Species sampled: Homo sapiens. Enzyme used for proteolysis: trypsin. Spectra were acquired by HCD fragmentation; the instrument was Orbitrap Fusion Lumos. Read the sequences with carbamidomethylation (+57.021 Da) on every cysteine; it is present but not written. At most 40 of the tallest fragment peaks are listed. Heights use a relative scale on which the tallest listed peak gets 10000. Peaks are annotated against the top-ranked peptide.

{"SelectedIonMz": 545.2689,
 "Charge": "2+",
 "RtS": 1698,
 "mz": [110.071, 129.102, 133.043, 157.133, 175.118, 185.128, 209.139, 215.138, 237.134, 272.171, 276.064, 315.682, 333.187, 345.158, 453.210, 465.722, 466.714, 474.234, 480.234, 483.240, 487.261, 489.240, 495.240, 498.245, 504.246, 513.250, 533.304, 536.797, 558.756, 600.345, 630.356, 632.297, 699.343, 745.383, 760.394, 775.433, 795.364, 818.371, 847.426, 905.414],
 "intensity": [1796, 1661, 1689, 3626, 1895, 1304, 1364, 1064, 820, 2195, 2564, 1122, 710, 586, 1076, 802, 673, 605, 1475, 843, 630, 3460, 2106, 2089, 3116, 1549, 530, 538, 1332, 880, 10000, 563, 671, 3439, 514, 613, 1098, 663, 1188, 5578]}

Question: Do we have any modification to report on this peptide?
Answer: No, none.

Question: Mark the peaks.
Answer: 175.118 y1, 333.187 y3, 533.304 y5, 630.356 y6, 315.682 y6 2+, 745.383 y7, 905.414 y8, 453.210 y8 2+, 185.128 b2, 345.158 b3, 157.133 a2, 276.064 internal CD, 133.043 imm(C(cam))

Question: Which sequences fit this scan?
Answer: {"ALCDPTVASR": 0.99}

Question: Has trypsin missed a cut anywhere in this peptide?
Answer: Missed sites: 0.